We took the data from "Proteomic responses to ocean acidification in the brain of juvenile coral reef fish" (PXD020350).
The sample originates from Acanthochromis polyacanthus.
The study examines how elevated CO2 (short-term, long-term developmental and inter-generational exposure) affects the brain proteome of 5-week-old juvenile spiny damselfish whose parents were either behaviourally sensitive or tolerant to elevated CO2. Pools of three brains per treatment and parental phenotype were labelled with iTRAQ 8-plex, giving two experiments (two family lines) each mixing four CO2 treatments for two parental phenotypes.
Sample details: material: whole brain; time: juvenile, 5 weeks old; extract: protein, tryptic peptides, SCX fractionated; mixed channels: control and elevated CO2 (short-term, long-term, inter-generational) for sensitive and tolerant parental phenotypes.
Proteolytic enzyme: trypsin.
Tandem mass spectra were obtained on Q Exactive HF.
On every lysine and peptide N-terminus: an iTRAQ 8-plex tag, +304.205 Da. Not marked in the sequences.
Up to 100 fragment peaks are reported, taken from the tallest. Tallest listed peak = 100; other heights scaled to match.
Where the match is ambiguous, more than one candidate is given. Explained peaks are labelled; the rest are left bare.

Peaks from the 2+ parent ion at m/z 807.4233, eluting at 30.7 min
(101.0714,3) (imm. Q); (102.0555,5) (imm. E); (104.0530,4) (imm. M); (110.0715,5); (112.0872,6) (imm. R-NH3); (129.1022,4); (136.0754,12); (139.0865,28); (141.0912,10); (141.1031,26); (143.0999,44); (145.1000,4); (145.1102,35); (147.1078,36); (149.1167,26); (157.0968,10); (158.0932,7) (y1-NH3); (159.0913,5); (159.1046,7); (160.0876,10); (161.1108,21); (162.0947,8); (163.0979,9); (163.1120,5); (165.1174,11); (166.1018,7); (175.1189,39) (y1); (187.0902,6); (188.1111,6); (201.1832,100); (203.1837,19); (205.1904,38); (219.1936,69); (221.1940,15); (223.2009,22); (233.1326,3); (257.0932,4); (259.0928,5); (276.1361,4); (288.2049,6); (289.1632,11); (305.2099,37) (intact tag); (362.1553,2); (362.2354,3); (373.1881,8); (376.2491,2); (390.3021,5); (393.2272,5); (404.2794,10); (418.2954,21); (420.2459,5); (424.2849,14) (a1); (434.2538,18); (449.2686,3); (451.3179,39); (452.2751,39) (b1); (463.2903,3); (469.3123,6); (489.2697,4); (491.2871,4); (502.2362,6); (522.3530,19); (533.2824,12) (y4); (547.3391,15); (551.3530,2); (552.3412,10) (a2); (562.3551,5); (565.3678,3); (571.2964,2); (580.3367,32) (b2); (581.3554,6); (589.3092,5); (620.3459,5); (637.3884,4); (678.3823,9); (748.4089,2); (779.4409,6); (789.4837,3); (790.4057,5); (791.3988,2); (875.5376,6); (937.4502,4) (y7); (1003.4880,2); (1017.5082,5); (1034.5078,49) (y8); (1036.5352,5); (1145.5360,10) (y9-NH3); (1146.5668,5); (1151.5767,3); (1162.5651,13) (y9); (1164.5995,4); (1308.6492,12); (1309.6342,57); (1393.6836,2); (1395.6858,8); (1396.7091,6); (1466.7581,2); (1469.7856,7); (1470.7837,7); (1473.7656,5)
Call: FQPFQELNMR (99%)
Molecular formula: C66[13C]7H112N19[15N]O19S; Calculated monoisotopic mass: 1612.8339 Da; Precursor mass error: -1.1 ppm; Matched intensity: 22%; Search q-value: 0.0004; From protein: Leucine-rich repeat LGI family, member 3 (A0A3Q1FX09); Taxon: Acanthochromis polyacanthus; Observed mass: 1612.832 Da; Residues whose order the peaks leave open: F4-E6, L7-M9